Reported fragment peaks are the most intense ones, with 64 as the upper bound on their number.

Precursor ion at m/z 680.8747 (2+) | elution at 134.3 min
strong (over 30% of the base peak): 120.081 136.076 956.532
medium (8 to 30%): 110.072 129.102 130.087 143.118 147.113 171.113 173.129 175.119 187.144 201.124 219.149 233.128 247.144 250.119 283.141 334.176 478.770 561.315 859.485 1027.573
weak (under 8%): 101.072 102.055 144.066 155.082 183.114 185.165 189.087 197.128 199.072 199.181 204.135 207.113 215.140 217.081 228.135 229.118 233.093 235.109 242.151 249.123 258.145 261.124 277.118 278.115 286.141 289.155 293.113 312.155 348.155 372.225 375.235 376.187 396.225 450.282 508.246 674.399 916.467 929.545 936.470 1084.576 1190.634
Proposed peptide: GLYAPGQLWLSR (99%)
Mods: none; Molecular formula: C64H97N17O16; Calculated mass: 1359.7299 Da; Mass error: +3.6 ppm; Explained intensity: 43%; Backbone bonds with an ion: 8 of 11; Protein: Signal peptidase complex catalytic subunit SEC11 (sec-11, Q9N3D0); Neutral mass: 1359.735 Da; Order not fixed by the main ion series: G1-L2, G6-Q7, L10-S11
Fragment ions: immonium Y at 136.076, y8+ at 956.532, b3+ at 334.176, a2+ at 143.118, y8++ at 478.770, PGQ internal at 283.141, y1+ at 175.119, y9+ at 1027.573, b2+ at 171.113, y4+ at 561.315, y7+ at 859.485, immonium Q at 101.072, y5+ at 674.399, PGQL internal at 396.225, y3+ at 375.235, y10+ at 1190.634

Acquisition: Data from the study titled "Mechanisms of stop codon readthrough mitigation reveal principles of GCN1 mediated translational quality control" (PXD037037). Species in the dataset: Caenorhabditis elegans and Homo sapiens. Enzymatic digestion was performed using trypsin. Measured on Q Exactive HF (HCD).